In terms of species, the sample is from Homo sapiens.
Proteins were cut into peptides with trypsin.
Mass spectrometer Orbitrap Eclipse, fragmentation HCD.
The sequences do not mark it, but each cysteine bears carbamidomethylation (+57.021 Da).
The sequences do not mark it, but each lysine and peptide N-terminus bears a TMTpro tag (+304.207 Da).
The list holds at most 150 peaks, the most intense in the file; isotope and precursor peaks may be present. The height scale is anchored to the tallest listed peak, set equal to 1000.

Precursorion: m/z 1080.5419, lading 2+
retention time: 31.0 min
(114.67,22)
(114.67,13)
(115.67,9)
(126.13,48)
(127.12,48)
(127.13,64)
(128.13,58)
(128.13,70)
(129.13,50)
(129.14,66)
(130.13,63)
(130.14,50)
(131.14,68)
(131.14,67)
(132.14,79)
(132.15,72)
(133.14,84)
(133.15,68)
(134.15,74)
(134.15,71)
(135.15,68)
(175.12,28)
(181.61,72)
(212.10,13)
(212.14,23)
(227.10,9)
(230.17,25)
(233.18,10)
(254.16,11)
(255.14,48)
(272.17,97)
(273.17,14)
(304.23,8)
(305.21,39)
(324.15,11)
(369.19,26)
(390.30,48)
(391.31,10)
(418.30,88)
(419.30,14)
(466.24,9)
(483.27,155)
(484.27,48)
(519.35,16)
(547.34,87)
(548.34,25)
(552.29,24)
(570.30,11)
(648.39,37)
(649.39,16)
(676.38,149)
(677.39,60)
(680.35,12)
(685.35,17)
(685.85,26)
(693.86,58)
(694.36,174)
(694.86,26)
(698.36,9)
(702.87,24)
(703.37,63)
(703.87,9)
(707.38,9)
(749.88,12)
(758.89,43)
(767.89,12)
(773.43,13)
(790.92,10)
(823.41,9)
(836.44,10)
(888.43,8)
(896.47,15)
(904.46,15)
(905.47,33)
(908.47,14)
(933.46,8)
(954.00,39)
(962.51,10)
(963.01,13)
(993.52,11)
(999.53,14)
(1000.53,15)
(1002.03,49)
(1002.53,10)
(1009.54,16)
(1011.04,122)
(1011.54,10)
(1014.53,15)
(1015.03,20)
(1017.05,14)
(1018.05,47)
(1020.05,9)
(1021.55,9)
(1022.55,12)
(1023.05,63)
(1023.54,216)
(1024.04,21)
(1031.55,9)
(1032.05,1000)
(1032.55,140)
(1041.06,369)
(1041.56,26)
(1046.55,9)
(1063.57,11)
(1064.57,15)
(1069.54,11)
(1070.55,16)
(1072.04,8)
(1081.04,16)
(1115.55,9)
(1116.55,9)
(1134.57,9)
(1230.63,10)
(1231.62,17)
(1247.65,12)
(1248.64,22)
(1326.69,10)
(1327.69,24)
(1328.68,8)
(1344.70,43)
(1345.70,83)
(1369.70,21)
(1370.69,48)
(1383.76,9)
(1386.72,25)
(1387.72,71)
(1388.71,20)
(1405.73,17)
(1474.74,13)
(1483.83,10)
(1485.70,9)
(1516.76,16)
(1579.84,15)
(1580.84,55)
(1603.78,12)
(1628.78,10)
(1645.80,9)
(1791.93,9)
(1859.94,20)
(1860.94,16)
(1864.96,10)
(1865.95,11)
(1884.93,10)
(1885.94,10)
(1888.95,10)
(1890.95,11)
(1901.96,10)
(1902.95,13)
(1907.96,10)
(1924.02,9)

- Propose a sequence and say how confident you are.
  LEEPPELNRQS(+79.97)PNPR
Certainty: very strong, 99%

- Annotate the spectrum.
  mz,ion
126.13,reporter
127.12,reporter
127.13,reporter
128.13,reporter
128.13,reporter
129.13,reporter
129.14,reporter
130.13,reporter
130.14,reporter
131.14,reporter
131.14,reporter
132.14,reporter
132.15,reporter
133.14,reporter
133.15,reporter
134.15,reporter
134.15,reporter
135.15,reporter
175.12,y1+
254.16,y2-H2O+
255.14,y2-NH3+
272.17,y2+
273.17,y2+ isotope
305.21,intact tag
324.15,int EPP
369.19,y3-NH3+
390.30,a1+
391.31,a1+ isotope
418.30,b1+
419.30,b1+ isotope
466.24,y4-NH3+
483.27,y4+
484.27,y4+ isotope
519.35,a2+
547.34,b2+
548.34,b2+ isotope
552.29,y5-H3PO4+
648.39,a3+
649.39,a3+ isotope
676.38,b3+
677.39,b3+ isotope
680.35,y6-H3PO4+
693.86,y12-H3PO4++
707.38,int PPELNR
773.43,b4+
836.44,y7-H3PO4+
999.53,b6+
1000.53,b6+ isotope
1031.55,prec-H3PO4++
1063.57,y9-H3PO4+
1386.72,y12-H3PO4+
1579.84,b11-H3PO4+

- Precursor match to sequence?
  By calculation the m/z is 1080.5421, which means an error of -0.2 ppm.